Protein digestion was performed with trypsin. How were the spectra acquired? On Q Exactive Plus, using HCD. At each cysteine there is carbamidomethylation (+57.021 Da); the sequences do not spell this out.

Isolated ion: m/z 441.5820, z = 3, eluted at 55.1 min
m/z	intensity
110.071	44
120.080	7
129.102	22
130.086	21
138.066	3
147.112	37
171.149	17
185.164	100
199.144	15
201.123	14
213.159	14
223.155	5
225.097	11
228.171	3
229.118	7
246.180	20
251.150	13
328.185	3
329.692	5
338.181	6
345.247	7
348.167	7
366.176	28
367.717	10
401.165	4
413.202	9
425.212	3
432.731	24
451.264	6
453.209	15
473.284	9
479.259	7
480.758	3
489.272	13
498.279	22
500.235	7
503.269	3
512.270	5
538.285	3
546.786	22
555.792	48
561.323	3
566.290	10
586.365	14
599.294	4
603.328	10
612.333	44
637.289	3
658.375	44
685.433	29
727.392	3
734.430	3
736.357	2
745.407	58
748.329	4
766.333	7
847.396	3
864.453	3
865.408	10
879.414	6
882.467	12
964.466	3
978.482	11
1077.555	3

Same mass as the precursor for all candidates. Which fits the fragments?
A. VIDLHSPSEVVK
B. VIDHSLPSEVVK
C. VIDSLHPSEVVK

Pick A, VIDLHSPSEVVK.

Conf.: confident, 99%
Fragment matches:
- y1, 147.11
- y2, 246.18
- y3, 345.25
- y5, 561.32
- y6, 658.38
- y6(2+), 329.69
- y7, 745.41
- y8, 882.47
- y9(2+), 498.28
- y10(2+), 555.79
- y11(2+), 612.33
- b2, 213.16
- b3, 328.19
- b9, 978.48
- b10, 1077.56
- y1-H2O, 129.10
- y1-NH3, 130.09
- y2-H2O, 228.17
- y7-H2O, 727.39
- y8-H2O, 864.45
- y8-H2O(2+), 432.73
- y9-H2O(2+), 489.27
- y10-H2O(2+), 546.79
- y11-H2O(2+), 603.33
- a2, 185.16
- int VV-CO, 171.15
- int VV, 199.14
- int ID-CO, 201.12
- int LH-CO, 223.16
- int HS, 225.10
- int ID, 229.12
- int LH, 251.15
- int LHS, 338.18
- int DLH, 366.18
- int SPSE, 401.17
- int PSEV, 413.20
- int DLHS, 453.21
- int IDLH, 479.26
- int PSEVV, 512.27
- imm. H, 110.07